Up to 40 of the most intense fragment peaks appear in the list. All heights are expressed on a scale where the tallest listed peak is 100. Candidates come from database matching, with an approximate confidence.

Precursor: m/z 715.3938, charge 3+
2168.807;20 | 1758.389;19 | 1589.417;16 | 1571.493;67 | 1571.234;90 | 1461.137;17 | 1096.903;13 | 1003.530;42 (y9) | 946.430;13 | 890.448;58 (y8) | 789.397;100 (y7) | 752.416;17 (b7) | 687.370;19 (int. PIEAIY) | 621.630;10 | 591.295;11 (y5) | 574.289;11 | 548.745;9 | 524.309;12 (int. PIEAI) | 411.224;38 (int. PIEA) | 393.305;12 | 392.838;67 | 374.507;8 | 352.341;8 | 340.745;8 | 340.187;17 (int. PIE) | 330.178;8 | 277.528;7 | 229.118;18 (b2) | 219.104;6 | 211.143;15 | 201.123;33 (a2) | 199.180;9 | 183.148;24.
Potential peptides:
* EVLPIEAIYLITPTDESLK (confidence 90%)
Modified residues: none
Formula: C99H162N20O32
Explained intensity: 45%
Cleavages seen: 6 of 18
Observed mass: 2143.160 Da

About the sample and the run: Material from Schistosoma mansoni was analysed. Sample conditions: material: esophageal fragment of adult worm; time: adult, 45 days after mouse infection. The protease here was trypsin. Measured on Q Exactive HF.